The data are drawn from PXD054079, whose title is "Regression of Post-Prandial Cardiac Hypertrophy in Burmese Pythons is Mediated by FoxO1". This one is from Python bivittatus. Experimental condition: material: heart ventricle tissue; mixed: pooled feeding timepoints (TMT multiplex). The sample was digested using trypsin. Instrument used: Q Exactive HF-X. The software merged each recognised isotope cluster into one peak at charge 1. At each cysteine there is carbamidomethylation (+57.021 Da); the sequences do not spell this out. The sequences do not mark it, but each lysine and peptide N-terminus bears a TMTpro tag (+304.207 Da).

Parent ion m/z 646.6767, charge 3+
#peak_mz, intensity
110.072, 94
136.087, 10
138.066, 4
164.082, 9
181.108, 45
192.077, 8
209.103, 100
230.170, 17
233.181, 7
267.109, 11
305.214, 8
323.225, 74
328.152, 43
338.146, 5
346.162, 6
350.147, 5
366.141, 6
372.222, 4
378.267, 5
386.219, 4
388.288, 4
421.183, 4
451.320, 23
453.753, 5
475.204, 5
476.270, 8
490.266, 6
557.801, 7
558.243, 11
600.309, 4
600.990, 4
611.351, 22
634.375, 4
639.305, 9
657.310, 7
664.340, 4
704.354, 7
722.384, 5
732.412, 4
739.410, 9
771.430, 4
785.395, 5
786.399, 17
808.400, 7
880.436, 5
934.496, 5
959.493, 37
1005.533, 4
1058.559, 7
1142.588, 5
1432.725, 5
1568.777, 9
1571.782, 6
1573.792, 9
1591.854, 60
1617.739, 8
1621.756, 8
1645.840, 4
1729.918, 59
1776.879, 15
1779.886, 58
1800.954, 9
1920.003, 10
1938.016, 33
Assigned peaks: 110.072: imm H; 305.214: tag ion; 338.146: internal AHE; 451.320: y1+; 490.266: b6++; 600.309: b8++; 611.351: y2+; 664.340: b9++; 704.354: y9-H2O++; 722.384: y3-NH3+; 739.410: y3+; 959.493: y5+; 1058.559: y6+; 1142.588: b7+; 1938.016: p+
Putative peptide: HAHETVYGQCK
Conf.: confident
Mass error: +0.4 ppm; Share of listed intensity explained: 27%; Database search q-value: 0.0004; Species: Python bivittatus; Neutral mass: 1937.008 Da